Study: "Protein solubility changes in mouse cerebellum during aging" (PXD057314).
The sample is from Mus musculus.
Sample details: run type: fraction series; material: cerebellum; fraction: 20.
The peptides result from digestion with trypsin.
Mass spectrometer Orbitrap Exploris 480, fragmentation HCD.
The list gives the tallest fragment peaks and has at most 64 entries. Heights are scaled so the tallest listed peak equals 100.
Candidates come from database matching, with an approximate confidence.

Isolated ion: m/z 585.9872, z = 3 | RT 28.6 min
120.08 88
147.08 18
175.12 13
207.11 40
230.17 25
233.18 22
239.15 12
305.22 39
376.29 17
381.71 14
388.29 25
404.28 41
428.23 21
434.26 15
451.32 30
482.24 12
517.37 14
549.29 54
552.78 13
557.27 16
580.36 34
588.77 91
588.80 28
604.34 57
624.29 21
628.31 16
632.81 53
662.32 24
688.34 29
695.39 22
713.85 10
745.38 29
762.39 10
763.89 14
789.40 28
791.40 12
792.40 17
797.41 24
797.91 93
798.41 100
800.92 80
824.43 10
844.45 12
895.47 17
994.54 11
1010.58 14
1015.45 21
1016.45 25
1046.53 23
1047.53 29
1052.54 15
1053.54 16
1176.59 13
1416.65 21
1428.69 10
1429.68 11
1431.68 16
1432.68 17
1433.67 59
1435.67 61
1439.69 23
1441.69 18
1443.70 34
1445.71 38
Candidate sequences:
  [+304.2071]-EDGRVAEDEK[+304.2071]: confident
PTMs: a TMTpro tag on the N-terminus and a TMTpro tag on K10
Elemental formula: C61[13C]14H124N16[15N]4O27
Cleavages seen: 8 of 9
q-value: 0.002
Organism: Mus musculus
Observed mass: 1754.940 Da
Residues whose order the peaks leave open: G3-R4
Identified fragments:
451.32: y(1)
580.36: y(2)
695.39: y(3)
824.43: y(4)
895.47: y(5)
994.54: y(6)
604.34: y(8)^2+
434.26: b(1)
549.29: b(2)
381.71: b(4)^2+
1176.59: b(8)
588.80: b(8)^2+
745.38: b(4)-17
844.45: b(5)-17
305.22: whole tag